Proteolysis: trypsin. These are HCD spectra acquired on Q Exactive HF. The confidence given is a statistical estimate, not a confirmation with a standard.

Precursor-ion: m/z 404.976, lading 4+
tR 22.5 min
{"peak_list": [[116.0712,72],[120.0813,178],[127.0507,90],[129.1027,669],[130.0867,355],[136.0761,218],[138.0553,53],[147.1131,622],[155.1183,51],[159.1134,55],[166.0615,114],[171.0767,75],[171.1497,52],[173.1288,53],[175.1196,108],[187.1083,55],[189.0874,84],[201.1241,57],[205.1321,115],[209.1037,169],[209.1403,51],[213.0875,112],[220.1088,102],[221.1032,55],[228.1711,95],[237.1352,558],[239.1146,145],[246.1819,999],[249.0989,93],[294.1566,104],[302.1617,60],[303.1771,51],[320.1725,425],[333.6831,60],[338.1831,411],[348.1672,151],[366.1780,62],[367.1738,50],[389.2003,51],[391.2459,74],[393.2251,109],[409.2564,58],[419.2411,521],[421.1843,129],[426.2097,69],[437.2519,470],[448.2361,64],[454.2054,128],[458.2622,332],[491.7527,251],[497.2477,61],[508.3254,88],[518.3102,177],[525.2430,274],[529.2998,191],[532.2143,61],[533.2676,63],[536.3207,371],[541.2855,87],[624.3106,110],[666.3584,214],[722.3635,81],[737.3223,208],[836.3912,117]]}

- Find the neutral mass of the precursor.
  Neutral mass: 1615.875 Da; formula: (m/z − 1.00728) × 4.

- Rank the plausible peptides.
  VHTVVVSTQHAPDVK (prob. 99%)

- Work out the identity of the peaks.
  129.10: y1-H2O+
130.09: y1-NH3+
147.11: y1+
159.11: int VS-CO
171.08: int ST-H2O
173.13: int TV-CO
187.11: int VS
189.09: int ST
201.12: int TV
209.10: int HA
209.14: a2+
213.09: int PD
221.10: int HT-H2O
228.17: y2-H2O+
237.14: b2+
239.11: int HT
246.18: y2+
320.17: b3-H2O+
333.68: y6++
338.18: b3+
367.17: int TQH
389.20: y7-NH3++
409.26: a4+
419.24: b4-H2O+
421.18: int HAPD
437.25: b4+
448.24: y8++
454.21: int STQH
458.26: y4+
491.75: y9++
508.33: a5+
518.31: b5-H2O+
529.30: y5+
536.32: b5+
541.29: y10++
666.36: y6+

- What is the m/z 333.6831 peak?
  What appears at m/z 333.6831 is y6++, namely the last 6 residues (HAPDVK), charge 2+.

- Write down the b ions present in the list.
  b2, b3, b4 and b5.

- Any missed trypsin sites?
  No.